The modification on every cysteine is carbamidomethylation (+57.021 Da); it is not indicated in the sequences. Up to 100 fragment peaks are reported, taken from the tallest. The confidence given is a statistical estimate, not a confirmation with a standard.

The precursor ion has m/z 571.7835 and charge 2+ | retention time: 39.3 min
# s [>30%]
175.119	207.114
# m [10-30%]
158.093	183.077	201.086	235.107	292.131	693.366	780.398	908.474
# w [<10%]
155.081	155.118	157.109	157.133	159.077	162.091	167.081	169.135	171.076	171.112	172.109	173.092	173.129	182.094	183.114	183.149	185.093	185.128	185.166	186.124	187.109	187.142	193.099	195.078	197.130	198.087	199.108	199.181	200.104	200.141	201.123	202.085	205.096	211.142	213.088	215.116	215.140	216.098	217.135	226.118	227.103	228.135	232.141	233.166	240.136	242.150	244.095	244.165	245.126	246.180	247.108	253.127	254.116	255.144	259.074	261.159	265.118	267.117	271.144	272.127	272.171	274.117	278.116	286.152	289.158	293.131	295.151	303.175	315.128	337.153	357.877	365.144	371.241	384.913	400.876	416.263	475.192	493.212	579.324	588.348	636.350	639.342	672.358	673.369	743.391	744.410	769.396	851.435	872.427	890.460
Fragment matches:
ion	m/z
y_1 +R	175.119
y_2 +G	232.141
y_3 +A	303.175
y_4 +I	416.263
y_5 +Y	579.324
y_6 +G	636.350
y_7 +G	693.366
y_8 +S	780.398
y_9 +A	851.435
b_2 +SF	235.107
b_3 +G	292.131
y_1-H2O	157.109
y_1-NH3	158.093
y_2-NH3	215.116
y_3-NH3	286.152
y_10-H2O	890.460
b_3-H2O	274.117
a_2	207.114
internal IA-CO	157.133
internal AS	159.077
internal IA	185.128
internal GAS-H2O	198.087
internal FG	205.096
internal GAS	216.098
internal IAG	242.150
internal GGY	278.116
internal SGGY	365.144
Call: SFGASGGYIAGR
Probability: 99%
Close rivals: none close
Elemental formula: C50H75N15O16 | Calculated mass: 1141.5516 Da | Mass error: +0.7 ppm | Source protein: Serine palmitoyltransferase 3 (SPTLC3, Q9NUV7) | Protein positions: 372-383 | Protein's organism: Homo sapiens | Precursor neutral mass: 1141.552 Da | Residues the ladder does not order: S1-F2

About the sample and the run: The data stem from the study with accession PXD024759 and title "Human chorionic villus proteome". Sample origin: Homo sapiens. Experimental condition: material: chorionic villus. Digestion: trypsin. Spectra from Q Exactive.